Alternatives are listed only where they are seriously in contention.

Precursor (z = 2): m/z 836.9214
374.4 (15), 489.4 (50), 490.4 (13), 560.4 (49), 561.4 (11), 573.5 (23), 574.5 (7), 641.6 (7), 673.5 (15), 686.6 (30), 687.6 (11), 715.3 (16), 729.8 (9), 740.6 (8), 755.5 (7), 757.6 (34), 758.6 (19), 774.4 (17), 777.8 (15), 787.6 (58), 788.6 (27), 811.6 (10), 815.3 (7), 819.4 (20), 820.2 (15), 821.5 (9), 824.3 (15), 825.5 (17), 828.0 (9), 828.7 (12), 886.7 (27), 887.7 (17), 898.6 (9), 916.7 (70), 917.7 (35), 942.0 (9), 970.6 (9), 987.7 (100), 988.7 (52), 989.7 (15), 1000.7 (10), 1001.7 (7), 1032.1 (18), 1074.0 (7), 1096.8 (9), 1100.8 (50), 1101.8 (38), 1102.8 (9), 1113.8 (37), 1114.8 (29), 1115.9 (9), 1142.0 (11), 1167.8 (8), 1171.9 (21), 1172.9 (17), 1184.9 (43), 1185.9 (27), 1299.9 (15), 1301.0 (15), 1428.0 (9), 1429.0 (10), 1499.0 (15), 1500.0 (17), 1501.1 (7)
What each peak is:
ion	m/z
y4	489.4
y5 +A	560.4
y6 +I	673.5
y7 +N	787.6
y8 +E	916.7
y9 +A	987.7
y10 +L	1100.8
y11 +A	1171.9
y12 +Q	1299.9
y13 +E	1429.0
y13²⁺	715.3
b5	573.5
b6 +L	686.6
b7 +A	757.6
b8 +E	886.7
b9 +N	1000.7
b10 +I	1113.8
b11 +A	1184.9
b13 +DQ	1428.0
b14 +A	1499.0
y8-H2O	898.6
y9-NH3	970.6
y12-H2O²⁺	641.6
b7-NH3	740.6
b10-NH3	1096.8
b11-NH3	1167.8
b3 or y3	374.4
precursor-H2O²⁺	828.0
y4 iso1	490.4
y5 iso1	561.4
b5 iso1	574.5
b6 iso1	687.6
b7 iso1	758.6
y7 iso1	788.6
b8 iso1	887.7
y8 iso1	917.7
y9 iso1	988.7
b9 iso1	1001.7
y10 iso1	1101.8
b10 iso1	1114.8
y11 iso1	1172.9
b11 iso1	1185.9
y12 iso1	1301.0
b14 iso1	1500.0
Possible peptides:
1. MIEQALAENIADQAR - 0.99
PTMs: none
Precursor error: +1.9 ppm
Share of listed intensity explained: 82%
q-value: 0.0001
Order taken from the database: M1-I2, D12-Q13

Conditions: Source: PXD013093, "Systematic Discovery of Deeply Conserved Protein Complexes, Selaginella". The sample was taken from Selaginella moellendorffii. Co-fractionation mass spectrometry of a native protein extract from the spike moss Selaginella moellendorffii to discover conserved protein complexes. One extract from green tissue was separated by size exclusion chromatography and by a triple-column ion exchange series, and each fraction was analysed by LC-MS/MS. Conditions of this sample: run type: fraction series; material: green tissue; extract: native protein extract, size exclusion chromatography; fraction: SEC fraction 26. Protease for the digest: trypsin. Mass spectrometer used: Orbitrap Fusion Lumos. Fragment masses are of low resolution, good to about 0.5 m/z.